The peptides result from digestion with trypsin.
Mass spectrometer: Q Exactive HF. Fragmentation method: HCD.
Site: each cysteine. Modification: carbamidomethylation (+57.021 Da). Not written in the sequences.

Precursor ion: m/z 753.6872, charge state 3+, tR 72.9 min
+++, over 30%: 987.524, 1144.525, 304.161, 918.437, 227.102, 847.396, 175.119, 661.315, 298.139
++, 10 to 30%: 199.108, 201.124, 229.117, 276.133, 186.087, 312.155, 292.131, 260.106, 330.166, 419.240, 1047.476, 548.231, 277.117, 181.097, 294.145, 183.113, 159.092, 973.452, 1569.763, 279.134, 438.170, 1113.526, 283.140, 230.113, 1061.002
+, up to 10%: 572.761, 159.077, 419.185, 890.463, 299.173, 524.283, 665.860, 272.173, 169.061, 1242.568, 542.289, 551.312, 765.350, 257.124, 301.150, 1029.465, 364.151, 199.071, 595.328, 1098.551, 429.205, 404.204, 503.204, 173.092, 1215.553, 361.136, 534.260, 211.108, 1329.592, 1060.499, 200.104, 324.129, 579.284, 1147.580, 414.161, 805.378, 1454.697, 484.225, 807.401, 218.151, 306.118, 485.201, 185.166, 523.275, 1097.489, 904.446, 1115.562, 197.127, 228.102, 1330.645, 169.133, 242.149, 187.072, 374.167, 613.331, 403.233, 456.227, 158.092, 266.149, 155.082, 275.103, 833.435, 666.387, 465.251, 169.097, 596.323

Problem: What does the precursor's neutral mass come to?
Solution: 2258.040 Da, calculated as (m/z − 1.00728) × 3.

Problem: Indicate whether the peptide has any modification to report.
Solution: The answer is no.

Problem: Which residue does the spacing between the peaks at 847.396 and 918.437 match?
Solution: Spacing 71.041 -> alanine (A), residue mass 71.037.

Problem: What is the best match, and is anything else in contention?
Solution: TAGAQLASGTDAAPEAWLEDER [99%]

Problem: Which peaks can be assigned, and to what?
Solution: b2-H2O 155.082; y1-NH3 158.092; imm. W 159.092; b2 173.092; y1 175.119; internal AGA 200.104; b3 230.113; internal GAQ 257.124; b4-H2O 283.140; internal APE 298.139; b4 301.150; y2 304.161; internal SGTD 361.136; y3 419.185; b5 429.205; b6-H2O 524.283; b6 542.289; y4 548.231; y9²⁺ 572.761; b7-H2O 595.328; b7 613.331; y5 661.315; y6 847.396; y7 918.437; b11 973.452; y8-H2O 1029.465; y8 1047.476; y9 1144.525; y10 1215.553

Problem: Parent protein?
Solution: Uncharacterized protein C1orf226 (C1orf226, A1L170), residues 85 to 106.

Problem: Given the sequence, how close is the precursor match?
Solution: -2.4 ppm, based on a calculated m/z of 753.6890.

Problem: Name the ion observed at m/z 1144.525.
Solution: The signal at m/z 1144.525 corresponds to y9, namely the last 9 residues (PEAWLEDER), charge 1+.